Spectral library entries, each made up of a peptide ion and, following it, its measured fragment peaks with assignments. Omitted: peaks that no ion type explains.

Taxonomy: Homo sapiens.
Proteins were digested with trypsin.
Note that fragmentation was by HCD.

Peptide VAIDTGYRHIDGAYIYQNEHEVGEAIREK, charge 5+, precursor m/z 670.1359
101.07[13] = imm(Q), 102.05[9] = imm(E), 110.07[13] = imm(H)
129.10[9] = y1-H2O, 130.09[9] = y1-NH3, 136.08[100] = imm(Y)
143.12[53] = a2, 147.11[12] = y1, 157.13[40] = int. AI-CO
171.11[76] = b2, 185.13[12] = int. AI, 201.12[9] = int. ID-CO
229.12[14] = int. ID, 244.09[7] = int. NE, 284.20[9] = b3
292.13[11] = int. YQ, 300.16[10] = int. AID, 399.23[11] = b4
432.26[6] = y3, 440.22[6] = int. YIY, 545.35[12] = y4
584.31[8] = y10++, 616.39[13] = y5, 685.36[13] = b13++
705.87[10] = y12++, 766.87[15] = b14++, 802.44[25] = y7
842.42[5] = y14-H2O++, 851.41[28] = y14++, 901.51[16] = y8
989.51[8] = y16++, 1030.56[16] = y9
Estimated confidence: very high, 99%

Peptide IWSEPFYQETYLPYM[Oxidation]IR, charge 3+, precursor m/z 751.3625
159.09[7] = imm(W), 175.12[6] = y1, 217.13[3] = int. PF-CO
237.12[3] = int. TY-CO, 245.13[10] = int. PF, 258.11[6] = int. QE
265.12[2] = int. TY, 272.18[14] = a2, 288.20[3] = y2
292.13[6] = int. YQ, 300.17[22] = b2, 348.18[20] = y5++
369.19[2] = b3-H2O, 387.20[6] = b3, 404.72[2] = y6++
408.19[4] = int. PFY, 421.17[2] = int. YQE, 498.23[8] = b4-H2O
516.25[6] = b4, 536.25[8] = int. PFYQ, 598.30[7] = y4
631.36[58] = y5-CH4SO, 665.29[6] = int. PFYQE, 678.32[2] = y5-NH3
695.35[100] = y5, 742.36[3] = b6-H2O, 744.44[17] = y6-CH4SO
760.37[9] = b6, 766.35[3] = int. PFYQET, 808.44[30] = y6
859.92[2] = y13-H2O++, 860.41[3] = y13-NH3++, 905.42[2] = b7-H2O
907.50[10] = y7-CH4SO, 923.43[3] = b7, 971.49[16] = y7
1008.55[9] = y8-CH4SO, 1072.55[8] = y8, 1201.59[8] = y9
1263.57[8] = b10-H2O
Estimated confidence: very high, 99%